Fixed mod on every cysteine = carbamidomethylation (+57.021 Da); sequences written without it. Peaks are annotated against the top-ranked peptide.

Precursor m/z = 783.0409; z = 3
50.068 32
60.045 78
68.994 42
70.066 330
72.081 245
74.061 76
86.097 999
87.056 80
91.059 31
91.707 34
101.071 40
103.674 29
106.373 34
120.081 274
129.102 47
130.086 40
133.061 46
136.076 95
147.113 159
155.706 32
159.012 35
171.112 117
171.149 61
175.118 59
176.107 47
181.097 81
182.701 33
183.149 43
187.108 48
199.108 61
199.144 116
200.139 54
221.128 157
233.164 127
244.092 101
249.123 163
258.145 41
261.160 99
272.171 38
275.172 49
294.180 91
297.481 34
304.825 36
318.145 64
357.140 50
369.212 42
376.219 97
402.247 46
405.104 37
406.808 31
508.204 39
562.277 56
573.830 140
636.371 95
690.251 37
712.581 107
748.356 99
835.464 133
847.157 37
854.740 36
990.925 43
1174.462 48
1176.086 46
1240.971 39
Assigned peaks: 147.113 y1 +K | 74.061 y1(2+) | 275.172 y2 +Q | 376.219 y3 +T | 636.371 y5 +FL | 835.464 y8 +GAA | 573.830 y11(2+) +PTI | 249.123 b2 +FT | 508.204 b5 +SGD | 129.102 y1-H2O | 130.086 y1-NH3 | 258.145 y2-NH3 | 318.145 b3-H2O | 221.128 a2 | 171.112 internal-IG | 181.097 internal-PT-H2O | 199.108 internal-PT | 233.164 internal-FL-CO | 244.092 internal-EN | 261.160 internal-FL | 369.212 internal-PTIG | 60.045 immonium S | 70.066 immonium P | 86.097 immonium L/I | 87.056 immonium N | 101.071 immonium Q | 120.081 immonium F
Top candidate: FTSGDFDENTSPTIGAAFLTQK, probable, 90%
Elemental formula: C104H155N25O37
Intensity explained: 65%
Cleavages seen: 8 of 21
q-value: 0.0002
Protein match: Rab family protein (CNAG_06114, J9VVQ1)
Position in protein: 31-52
Order not fixed by the main ion series: F1-T2, S3-D5, F6-S11, P12-I14, G15-A17, F18-L19

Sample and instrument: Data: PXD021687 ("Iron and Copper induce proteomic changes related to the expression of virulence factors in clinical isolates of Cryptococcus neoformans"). The sample was obtained from Cryptococcus neoformans VNI. Sample details: strain: clinical isolate 2807 (VNI); material: cytoplasmic protein extract of yeast cells; medium: minimal medium. Enzymatic digestion was performed using trypsin. Mass spectrometer: Q Exactive HF.